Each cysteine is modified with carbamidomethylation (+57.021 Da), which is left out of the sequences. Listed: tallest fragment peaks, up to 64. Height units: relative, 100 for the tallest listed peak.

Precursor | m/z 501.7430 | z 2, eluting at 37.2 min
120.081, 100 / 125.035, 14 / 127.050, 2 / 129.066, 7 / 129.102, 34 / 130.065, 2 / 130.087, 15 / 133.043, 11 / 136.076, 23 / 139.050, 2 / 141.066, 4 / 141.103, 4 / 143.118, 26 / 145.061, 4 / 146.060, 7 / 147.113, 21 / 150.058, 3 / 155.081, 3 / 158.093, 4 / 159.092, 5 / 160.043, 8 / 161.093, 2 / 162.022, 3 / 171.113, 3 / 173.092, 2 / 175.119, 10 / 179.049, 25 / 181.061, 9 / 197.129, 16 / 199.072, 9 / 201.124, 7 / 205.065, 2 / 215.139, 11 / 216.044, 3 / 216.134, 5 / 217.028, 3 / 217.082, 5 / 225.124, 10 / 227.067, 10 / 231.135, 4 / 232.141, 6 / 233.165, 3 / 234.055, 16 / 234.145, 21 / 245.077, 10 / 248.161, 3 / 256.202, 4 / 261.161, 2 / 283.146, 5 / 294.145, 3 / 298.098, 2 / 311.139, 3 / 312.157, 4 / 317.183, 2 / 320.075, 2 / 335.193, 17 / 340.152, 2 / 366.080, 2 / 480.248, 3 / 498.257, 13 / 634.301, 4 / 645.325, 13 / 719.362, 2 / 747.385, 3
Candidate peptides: {"EDIFYTSK": 0.99}
PTMs: none; Chemical formula: C46H67N9O16; Calculated monoisotopic mass: 1001.4706 Da; Precursor mass error: +0.9 ppm; Share of listed intensity explained: 53%; Bond coverage: 6 of 7; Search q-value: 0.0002; Order not shown by the fragments: E1-D2
Annotation:
120.081, 100 (imm. F) / 125.035, 14 (unassigned) / 127.050, 2 (unassigned) / 129.066, 7 (unassigned) / 129.102, 34 (y1-H2O) / 130.065, 2 (unassigned) / 130.087, 15 (y1-NH3) / 133.043, 11 (unassigned) / 136.076, 23 (imm. Y) / 139.050, 2 (unassigned) / 141.066, 4 (unassigned) / 141.103, 4 (unassigned) / 143.118, 26 (unassigned) / 145.061, 4 (unassigned) / 146.060, 7 (unassigned) / 147.113, 21 (y1) / 150.058, 3 (unassigned) / 155.081, 3 (unassigned) / 158.093, 4 (unassigned) / 159.092, 5 (unassigned) / 160.043, 8 (unassigned) / 161.093, 2 (unassigned) / 162.022, 3 (unassigned) / 171.113, 3 (unassigned) / 173.092, 2 (unassigned) / 175.119, 10 (unassigned) / 179.049, 25 (unassigned) / 181.061, 9 (unassigned) / 197.129, 16 (unassigned) / 199.072, 9 (unassigned) / 201.124, 7 (unassigned) / 205.065, 2 (unassigned) / 215.139, 11 (unassigned) / 216.044, 3 (unassigned) / 216.134, 5 (y2-H2O) / 217.028, 3 (unassigned) / 217.082, 5 (a2) / 225.124, 10 (unassigned) / 227.067, 10 (b2-H2O) / 231.135, 4 (unassigned) / 232.141, 6 (unassigned) / 233.165, 3 (internal IF-CO) / 234.055, 16 (unassigned) / 234.145, 21 (y2) / 245.077, 10 (b2) / 248.161, 3 (unassigned) / 256.202, 4 (unassigned) / 261.161, 2 (internal IF) / 283.146, 5 (internal FY-CO) / 294.145, 3 (unassigned) / 298.098, 2 (unassigned) / 311.139, 3 (internal FY) / 312.157, 4 (unassigned) / 317.183, 2 (y3-H2O) / 320.075, 2 (unassigned) / 335.193, 17 (y3) / 340.152, 2 (b3-H2O) / 366.080, 2 (unassigned) / 480.248, 3 (y4-H2O) / 498.257, 13 (y4) / 634.301, 4 (unassigned) / 645.325, 13 (y5) / 719.362, 2 (unassigned) / 747.385, 3 (unassigned)

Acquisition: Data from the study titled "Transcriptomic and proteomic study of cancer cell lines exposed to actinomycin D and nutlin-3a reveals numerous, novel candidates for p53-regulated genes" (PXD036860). The sample was prepared from Homo sapiens. The sample: strain: A549; time: 48 h; medium: DMEM + 10% FBS 24 h, then serum-free DMEM 24 h. Proteins were digested with trypsin. MS2 spectra: HCD, acquired on Q Exactive.